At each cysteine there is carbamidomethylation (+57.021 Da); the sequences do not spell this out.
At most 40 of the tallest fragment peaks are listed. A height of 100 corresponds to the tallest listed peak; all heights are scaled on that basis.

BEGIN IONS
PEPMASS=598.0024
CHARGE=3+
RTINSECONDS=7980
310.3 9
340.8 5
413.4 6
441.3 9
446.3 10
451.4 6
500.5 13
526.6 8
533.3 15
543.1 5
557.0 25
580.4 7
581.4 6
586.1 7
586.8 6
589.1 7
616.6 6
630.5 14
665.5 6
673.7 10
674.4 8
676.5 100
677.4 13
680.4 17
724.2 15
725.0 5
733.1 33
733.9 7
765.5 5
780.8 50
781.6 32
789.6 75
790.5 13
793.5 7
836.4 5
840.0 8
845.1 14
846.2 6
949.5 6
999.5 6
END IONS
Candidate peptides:
- LTILPQDPVLFSGTLR + a sodium ion in place of a proton (+21.982 Da) (site open), very likely
Observed mass: 1790.985 Da
What each peak is:
310.3  b3-H2O+
340.8  y6++
413.4  a4+
441.3  b4+
446.3  y4+
500.5  b9++
533.3  y5+
557.0  b10++
630.5  b11++
673.7  b12++
676.5  y12++
680.4  y6+
733.1  y13++
789.6  y14++
793.5  y7+
840.0  y15++
999.5  b9+

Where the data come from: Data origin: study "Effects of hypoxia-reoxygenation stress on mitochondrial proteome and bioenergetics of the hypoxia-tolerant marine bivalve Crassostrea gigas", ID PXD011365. Sample species: Magallana gigas. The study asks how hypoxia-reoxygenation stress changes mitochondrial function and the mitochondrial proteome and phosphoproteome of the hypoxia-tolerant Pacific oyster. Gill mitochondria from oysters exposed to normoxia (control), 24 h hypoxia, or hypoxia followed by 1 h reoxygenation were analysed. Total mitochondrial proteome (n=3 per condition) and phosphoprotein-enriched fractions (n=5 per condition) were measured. Experimental condition: material: gill mitochondria; extract: phosphoprotein-enriched mitochondrial proteins. Enzyme: trypsin. Acquired with CID fragmentation. Fragment tolerance: 0.5 m/z.